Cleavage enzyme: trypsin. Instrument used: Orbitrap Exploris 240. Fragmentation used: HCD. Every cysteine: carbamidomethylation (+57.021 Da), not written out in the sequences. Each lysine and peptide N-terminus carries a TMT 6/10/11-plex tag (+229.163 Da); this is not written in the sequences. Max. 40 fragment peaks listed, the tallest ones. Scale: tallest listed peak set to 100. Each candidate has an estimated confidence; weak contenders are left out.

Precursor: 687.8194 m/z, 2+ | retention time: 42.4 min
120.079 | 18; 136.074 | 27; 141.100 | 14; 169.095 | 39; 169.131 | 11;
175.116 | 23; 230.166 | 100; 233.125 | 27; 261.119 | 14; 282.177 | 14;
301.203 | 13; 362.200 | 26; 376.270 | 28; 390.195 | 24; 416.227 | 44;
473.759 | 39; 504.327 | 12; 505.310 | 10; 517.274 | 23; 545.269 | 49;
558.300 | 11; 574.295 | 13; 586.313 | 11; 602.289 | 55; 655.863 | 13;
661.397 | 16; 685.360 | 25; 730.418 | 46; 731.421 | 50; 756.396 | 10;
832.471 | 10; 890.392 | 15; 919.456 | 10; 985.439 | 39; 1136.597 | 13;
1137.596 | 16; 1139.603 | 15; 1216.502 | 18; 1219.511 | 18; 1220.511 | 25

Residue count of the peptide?
It has 9 residues.

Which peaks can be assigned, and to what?
175.116 (y1 +R), 985.439 (y8), 390.195 (b1 +C), 586.313 (b3 +PV), 890.392 (b6 +CGS), 362.200 (a1), 120.079 (F immonium), 136.074 (Y immonium), 230.166 (tag ion)

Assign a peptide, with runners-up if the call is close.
{"CPVCGSFYR": "very strong"}

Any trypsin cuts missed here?
Missed sites: 0.

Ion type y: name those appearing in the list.
y1 and y8.